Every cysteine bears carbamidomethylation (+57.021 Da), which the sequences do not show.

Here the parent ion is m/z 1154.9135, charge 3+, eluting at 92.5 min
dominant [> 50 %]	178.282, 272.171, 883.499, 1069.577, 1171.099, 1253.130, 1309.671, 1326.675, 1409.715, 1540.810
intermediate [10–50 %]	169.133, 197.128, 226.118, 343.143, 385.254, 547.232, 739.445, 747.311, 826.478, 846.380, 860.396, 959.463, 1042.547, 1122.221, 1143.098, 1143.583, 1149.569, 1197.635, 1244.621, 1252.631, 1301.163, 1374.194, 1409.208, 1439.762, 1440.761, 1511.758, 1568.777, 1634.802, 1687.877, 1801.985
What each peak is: 272.171 -> y2, 385.254 -> y3, 739.445 -> y6, 826.478 -> y7, 883.499 -> y8, 1069.577 -> y9, 1197.635 -> y10, 1326.675 -> y11, 1439.762 -> y12, 1540.810 -> y13, 1687.877 -> y14, 1171.099 -> y21++, 1252.631 -> y22++, 1409.208 -> y25++, 197.128 -> b2, 846.380 -> b8, 959.463 -> b9, 169.133 -> a2, 226.118 -> PQ internal, 343.143 -> PMN internal, 547.232 -> PMNGF internal, 1253.130 -> y22++ isotope, 1409.715 -> y25++ isotope, 1440.761 -> y12 isotope
Plausible peptides:
#1 VPMNGFAELYGSNGPQLFTIEQWGSPEKLPR	very strong
Modifications: none; Molecular formula: C158H236N40O46S; Monoisotopic mass: 3461.7078 Da; Explained intensity: 64%; Bond coverage: 16 of 30; From protein: E3 ubiquitin-protein ligase NEDD4-like (NEDD4L, Q96PU5); Position in protein: 908-938; Precursor neutral mass: 3461.719 Da; Order taken from the database: V1-P2, M3-F6, A7-E8, G11-L17, P26-K28, P30-R31

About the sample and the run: Species of origin: Homo sapiens. The study asks how the lysosomal protein TMEM55B coordinates cellular responses to oxidative stress. GFP-tagged TMEM55B (wild type or the PPXY-motif mutant P66A) was immunoprecipitated from U2OS cells treated with or without sodium arsenite, and the interactors and ubiquitination sites of TMEM55B were identified by mass spectrometry. Sample conditions: strain: U2OS; material: cells; genotype: overexpression of TMEM55B-GFP; extract: GFP immunoprecipitation, gel bands. Peptides were produced with trypsin as the protease. The mass spectrometer used was Orbitrap Fusion Lumos, with HCD as the fragmentation method.